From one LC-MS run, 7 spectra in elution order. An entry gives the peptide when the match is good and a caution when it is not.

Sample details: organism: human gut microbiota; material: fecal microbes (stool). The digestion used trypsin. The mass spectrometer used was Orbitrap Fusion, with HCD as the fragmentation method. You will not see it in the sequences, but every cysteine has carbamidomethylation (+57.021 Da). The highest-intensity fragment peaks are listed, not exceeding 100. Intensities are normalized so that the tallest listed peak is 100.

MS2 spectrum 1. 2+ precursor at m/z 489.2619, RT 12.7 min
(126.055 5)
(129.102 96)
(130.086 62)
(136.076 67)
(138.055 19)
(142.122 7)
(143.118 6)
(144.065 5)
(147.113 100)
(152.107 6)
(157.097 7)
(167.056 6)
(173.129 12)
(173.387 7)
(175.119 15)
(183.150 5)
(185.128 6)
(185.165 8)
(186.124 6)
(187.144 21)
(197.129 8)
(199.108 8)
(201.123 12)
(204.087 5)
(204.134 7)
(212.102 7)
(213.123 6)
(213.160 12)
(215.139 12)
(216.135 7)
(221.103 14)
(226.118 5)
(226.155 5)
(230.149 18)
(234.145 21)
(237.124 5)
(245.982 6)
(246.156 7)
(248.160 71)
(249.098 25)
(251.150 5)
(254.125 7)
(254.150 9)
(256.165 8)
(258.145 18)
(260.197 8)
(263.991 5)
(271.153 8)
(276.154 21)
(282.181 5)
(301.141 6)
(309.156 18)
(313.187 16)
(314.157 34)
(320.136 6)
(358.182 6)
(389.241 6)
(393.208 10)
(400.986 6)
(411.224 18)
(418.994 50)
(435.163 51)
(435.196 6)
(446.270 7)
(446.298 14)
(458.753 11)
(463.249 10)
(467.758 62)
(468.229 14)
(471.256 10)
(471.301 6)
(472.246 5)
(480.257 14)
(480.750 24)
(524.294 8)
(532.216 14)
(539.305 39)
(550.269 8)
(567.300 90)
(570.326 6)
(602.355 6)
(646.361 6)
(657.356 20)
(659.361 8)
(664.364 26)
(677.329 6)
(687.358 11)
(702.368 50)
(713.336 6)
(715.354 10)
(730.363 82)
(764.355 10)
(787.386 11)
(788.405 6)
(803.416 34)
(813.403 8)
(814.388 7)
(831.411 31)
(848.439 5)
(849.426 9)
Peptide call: (+43.01)-NRPGVYTK - 80%
Labelled peaks:
* 129.102 = y1-H2O
* 130.086 = y1-NH3
* 136.076 = imm Y
* 147.113 = y1
* 230.149 = y2-H2O
* 248.160 = y2
* 254.150 = int PGV
* 314.157 = b2
* 411.224 = y3
* 468.229 = b4
* 480.257 = parent-H2O²⁺
* 480.750 = parent-NH3²⁺
* 539.305 = a5
* 550.269 = b5-NH3
* 567.300 = b5
* 646.361 = y6-H2O
* 664.364 = y6
* 702.368 = a6
* 713.336 = b6-NH3
* 730.363 = b6
* 803.416 = a7
* 813.403 = b7-H2O
* 814.388 = b7-NH3
* 831.411 = b7

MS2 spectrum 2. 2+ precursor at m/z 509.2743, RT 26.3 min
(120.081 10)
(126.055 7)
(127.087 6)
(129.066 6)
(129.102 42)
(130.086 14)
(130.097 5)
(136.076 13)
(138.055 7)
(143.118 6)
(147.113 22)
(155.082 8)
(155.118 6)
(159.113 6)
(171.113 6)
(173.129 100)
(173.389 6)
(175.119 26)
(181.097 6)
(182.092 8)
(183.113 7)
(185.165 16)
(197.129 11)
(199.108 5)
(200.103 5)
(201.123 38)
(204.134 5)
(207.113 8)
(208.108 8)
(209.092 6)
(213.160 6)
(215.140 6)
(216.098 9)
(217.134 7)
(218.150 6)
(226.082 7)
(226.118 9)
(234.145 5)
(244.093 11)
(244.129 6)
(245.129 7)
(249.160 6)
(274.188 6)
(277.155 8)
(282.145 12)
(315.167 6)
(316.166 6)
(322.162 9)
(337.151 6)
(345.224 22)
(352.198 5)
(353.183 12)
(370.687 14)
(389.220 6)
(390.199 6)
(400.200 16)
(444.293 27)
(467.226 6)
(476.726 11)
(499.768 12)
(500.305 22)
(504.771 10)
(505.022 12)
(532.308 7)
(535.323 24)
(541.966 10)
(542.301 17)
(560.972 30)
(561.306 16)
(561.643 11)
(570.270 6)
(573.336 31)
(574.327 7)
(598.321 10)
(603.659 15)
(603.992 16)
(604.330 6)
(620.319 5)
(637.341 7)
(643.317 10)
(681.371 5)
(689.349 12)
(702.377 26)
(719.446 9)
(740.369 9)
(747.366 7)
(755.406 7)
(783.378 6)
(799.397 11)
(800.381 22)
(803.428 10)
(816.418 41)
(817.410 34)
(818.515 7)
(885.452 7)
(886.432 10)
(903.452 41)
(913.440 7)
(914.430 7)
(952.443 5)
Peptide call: LSNEEVAVR picked at isotope +1 - 99%
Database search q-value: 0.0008
Labelled peaks:
* 173.129 = a2
* 175.119 = y1
* 183.113 = b2-H2O
* 201.123 = b2
* 274.188 = y2
* 315.167 = b3
* 345.224 = y3
* 400.200 = y7-NH3²⁺
* 444.293 = y4
* 499.768 = parent-H2O²⁺
* 573.336 = y5
* 702.377 = y6
* 799.397 = y7-NH3
* 816.418 = y7
* 886.432 = y8-NH3
* 903.452 = y8

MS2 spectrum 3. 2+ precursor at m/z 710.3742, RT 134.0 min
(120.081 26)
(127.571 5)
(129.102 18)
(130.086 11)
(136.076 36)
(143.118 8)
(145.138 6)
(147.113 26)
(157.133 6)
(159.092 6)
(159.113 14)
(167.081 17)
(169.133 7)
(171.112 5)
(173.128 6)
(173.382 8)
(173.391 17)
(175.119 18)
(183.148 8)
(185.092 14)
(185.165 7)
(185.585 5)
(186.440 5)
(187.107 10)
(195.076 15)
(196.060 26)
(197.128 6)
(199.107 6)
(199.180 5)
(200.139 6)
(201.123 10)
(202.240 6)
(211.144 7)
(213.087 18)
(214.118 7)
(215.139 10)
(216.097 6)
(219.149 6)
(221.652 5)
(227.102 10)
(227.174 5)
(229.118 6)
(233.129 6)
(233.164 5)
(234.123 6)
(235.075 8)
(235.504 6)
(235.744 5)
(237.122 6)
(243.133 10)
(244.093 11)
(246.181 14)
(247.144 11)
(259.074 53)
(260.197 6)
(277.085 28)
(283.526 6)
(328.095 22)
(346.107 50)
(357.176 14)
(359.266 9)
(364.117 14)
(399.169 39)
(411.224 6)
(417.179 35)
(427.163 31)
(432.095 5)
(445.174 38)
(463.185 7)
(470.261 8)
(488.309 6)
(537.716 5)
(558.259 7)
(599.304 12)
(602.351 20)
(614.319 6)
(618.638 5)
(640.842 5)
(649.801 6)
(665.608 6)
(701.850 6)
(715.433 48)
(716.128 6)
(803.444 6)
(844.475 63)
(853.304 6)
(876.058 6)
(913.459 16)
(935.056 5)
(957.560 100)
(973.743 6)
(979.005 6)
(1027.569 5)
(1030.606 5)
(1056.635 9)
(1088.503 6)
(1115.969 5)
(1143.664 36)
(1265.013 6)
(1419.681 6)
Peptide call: no confident match

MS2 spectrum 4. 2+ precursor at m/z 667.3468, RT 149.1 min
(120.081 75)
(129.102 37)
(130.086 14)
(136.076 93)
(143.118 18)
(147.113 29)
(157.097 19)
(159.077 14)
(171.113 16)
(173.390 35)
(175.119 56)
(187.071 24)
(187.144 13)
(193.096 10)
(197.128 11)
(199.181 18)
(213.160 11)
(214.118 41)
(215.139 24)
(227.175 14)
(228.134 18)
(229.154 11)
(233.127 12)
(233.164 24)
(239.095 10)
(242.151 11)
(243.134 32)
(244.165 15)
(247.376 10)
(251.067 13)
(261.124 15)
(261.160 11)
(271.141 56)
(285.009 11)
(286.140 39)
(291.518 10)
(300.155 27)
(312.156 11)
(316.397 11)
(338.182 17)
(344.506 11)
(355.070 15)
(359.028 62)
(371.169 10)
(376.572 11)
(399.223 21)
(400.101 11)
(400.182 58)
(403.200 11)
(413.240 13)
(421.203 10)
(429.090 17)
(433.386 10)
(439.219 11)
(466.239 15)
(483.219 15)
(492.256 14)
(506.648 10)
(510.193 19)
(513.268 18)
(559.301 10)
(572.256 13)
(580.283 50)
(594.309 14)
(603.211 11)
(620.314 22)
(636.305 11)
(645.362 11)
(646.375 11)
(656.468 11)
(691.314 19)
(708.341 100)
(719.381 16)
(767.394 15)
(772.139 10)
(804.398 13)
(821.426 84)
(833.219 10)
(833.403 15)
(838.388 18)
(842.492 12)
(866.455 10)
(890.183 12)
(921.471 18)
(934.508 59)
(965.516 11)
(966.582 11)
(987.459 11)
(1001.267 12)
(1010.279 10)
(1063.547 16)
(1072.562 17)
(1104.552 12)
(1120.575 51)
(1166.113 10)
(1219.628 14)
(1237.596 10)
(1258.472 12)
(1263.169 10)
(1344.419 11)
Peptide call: (+43.01)-AVGELLQNQYR - 90%
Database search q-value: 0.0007
Labelled peaks:
* 136.076 = imm Y
* 175.119 = y1
* 214.118 = b2
* 271.141 = b3
* 286.140 = int VGE
* 300.155 = int GEL
* 338.182 = y2
* 371.169 = int QNQ
* 399.223 = int VGEL
* 400.182 = b4
* 413.240 = int GELL
* 466.239 = y3
* 513.268 = b5
* 580.283 = y4
* 691.314 = y5-NH3
* 708.341 = y5
* 804.398 = y6-NH3
* 821.426 = y6
* 934.508 = y7
* 1063.547 = y8
* 1120.575 = y9

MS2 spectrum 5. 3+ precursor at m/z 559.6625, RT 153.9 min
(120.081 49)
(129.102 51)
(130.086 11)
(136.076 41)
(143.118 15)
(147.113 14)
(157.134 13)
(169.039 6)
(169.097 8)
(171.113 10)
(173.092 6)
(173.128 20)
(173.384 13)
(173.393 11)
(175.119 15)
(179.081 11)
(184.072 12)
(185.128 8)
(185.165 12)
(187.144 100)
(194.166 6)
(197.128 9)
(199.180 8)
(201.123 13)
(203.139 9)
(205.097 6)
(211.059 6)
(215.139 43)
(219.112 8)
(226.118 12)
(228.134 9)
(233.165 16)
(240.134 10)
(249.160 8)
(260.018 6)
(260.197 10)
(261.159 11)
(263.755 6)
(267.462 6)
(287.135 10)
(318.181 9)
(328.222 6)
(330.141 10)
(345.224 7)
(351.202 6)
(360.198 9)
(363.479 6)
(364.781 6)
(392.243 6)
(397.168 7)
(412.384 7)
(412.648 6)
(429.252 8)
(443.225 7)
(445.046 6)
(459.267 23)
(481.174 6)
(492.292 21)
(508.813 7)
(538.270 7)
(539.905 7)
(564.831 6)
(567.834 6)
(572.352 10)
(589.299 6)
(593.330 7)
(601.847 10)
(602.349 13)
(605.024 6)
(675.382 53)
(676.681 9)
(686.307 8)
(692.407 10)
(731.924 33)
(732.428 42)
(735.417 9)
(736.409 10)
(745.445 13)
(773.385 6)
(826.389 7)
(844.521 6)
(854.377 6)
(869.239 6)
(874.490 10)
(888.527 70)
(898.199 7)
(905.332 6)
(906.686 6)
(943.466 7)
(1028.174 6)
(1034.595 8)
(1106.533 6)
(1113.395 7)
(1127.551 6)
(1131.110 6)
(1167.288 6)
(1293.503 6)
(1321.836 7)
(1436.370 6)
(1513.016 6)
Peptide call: unknown

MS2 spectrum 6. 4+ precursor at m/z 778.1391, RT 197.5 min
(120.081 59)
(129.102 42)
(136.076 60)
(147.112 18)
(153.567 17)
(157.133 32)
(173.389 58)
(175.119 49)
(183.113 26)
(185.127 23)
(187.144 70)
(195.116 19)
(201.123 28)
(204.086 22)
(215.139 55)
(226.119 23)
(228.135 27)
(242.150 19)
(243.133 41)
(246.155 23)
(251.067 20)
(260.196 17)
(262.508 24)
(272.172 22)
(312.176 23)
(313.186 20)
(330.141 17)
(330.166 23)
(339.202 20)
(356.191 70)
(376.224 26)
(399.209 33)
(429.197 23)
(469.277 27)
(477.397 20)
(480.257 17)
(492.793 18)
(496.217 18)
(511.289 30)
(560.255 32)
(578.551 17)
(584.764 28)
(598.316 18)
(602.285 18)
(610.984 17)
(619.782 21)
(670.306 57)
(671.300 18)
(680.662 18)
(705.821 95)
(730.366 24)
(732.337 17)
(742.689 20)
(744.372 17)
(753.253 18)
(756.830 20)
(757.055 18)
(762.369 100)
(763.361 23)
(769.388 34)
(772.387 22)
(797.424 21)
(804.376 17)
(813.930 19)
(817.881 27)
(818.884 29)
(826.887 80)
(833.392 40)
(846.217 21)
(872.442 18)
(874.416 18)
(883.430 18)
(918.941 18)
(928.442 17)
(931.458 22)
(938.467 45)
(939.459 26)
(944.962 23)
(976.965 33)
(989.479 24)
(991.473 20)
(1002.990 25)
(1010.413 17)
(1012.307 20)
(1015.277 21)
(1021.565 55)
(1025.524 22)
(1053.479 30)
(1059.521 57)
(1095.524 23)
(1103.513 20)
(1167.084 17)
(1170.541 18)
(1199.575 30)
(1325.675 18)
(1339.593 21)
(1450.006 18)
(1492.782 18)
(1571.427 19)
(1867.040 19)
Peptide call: LNQIGSVTETLDAIELATANGYTSM(+15.99)VSHR picked at isotope +2 - 99%
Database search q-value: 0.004
Labelled peaks:
* 136.076 = imm Y
* 175.119 = y1
* 228.135 = b2
* 312.176 = y2
* 330.166 = int VTE
* 356.191 = b3
* 399.209 = y3
* 429.197 = int DAIE
* 469.277 = b4
* 619.782 = y11²⁺
* 670.306 = y12²⁺
* 705.821 = y13²⁺
* 730.366 = y14-CH4SO²⁺
* 732.337 = y6
* 762.369 = y14²⁺
* 817.881 = y15-H2O²⁺
* 826.887 = y15²⁺
* 833.392 = y7
* 874.416 = y16-H2O²⁺
* 883.430 = y16²⁺
* 918.941 = y17²⁺
* 989.479 = y9-CH4SO
* 1025.524 = b10-H2O
* 1053.479 = y9
* 1325.675 = b13-NH3
* 1339.593 = y12

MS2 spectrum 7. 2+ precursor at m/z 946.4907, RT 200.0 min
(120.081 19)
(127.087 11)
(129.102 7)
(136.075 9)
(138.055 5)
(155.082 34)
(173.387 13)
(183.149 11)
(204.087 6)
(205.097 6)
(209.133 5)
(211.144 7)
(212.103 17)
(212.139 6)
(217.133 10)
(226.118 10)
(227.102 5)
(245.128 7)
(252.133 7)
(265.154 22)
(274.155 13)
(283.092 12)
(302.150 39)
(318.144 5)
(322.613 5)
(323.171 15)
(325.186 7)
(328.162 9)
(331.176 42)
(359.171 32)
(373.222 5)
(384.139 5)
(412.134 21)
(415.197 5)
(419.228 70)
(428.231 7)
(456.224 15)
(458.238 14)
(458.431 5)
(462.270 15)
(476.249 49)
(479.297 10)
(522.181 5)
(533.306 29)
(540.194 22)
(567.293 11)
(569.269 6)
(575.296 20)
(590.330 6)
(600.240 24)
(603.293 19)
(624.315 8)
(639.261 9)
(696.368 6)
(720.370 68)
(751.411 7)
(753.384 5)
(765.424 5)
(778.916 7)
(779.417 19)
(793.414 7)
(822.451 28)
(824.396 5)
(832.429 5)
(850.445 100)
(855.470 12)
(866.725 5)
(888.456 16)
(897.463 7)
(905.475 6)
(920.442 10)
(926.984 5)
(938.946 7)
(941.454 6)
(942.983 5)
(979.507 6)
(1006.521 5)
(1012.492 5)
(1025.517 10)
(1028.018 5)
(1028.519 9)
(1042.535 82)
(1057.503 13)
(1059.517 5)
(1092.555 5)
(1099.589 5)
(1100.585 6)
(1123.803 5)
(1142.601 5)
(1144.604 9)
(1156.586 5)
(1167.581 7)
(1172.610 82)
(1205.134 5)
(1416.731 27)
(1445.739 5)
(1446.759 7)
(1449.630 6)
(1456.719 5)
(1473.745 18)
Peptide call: GPYPPGPLAPPQPFGPGFV - 99%
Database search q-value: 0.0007
Labelled peaks:
* 120.081 = imm F
* 127.087 = a2
* 136.075 = imm Y
* 155.082 = b2
* 183.149 = int PL-CO
* 205.097 = int FG
* 211.144 = int PL
* 212.103 = int GPG
* 217.133 = int PF-CO
* 226.118 = int PQ
* 245.128 = int PF
* 252.133 = int PPG
* 265.154 = y2
* 302.150 = int PFG
* 318.144 = b3
* 323.171 = int PPQ
* 359.171 = int FGPG
* 415.197 = b4
* 419.228 = y4
* 456.224 = int PFGPG
* 462.270 = int PPGPL
* 476.249 = y5
* 533.306 = int PPGPLA
* 567.293 = int PPQPF
* 569.269 = b6
* 603.293 = int PFGPGF
* 624.315 = int PPQPFG
* 720.370 = y7
* 822.451 = a9
* 832.429 = b9-H2O
* 850.445 = b9
* 1025.517 = y10-NH3
* 1042.535 = y10
* 1172.610 = b12
* 1416.731 = b14
* 1456.719 = b15-NH3
* 1473.745 = b15